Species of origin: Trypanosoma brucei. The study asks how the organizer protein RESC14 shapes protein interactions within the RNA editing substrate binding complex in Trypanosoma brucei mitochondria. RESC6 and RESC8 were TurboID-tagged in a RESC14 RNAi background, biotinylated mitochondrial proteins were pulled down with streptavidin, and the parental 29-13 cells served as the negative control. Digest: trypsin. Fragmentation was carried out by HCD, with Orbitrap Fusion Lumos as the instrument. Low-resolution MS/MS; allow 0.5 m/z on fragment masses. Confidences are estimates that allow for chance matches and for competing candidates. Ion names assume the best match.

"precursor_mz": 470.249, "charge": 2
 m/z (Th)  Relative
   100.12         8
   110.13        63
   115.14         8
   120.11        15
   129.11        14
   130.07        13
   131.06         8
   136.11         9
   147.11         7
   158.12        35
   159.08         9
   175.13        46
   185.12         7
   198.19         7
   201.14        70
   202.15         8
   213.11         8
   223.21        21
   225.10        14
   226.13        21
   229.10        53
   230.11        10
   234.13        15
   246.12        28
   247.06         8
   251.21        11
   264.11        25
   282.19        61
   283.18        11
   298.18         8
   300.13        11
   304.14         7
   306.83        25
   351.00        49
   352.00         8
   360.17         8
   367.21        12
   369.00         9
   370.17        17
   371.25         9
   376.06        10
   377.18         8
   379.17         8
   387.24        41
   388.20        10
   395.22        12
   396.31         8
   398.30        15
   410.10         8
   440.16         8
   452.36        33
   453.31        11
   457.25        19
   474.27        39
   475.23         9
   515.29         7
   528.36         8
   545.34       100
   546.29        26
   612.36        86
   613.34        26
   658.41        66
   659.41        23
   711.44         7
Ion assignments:
175.13	y1
387.24	y3
515.29	y4
612.36	y5
306.83	y5^2+
711.44	y6
229.10	b2
370.17	y3-NH3
201.14	a2
300.13	a3
388.20	y3 13C
613.34	y5 13C
Rank 1: DLVPQPDR (prob. 0.99)
PTMs: none; Molecular formula: C40H66N12O14; Matched intensity: 29%; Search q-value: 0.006; Protein match: PROP1-like PPR domain-containing protein (TB927.1.2990, Q4GYS4); Position in protein: 735-742; Organism: Trypanosoma brucei; Order not shown by the fragments: D1-L2, P6-D7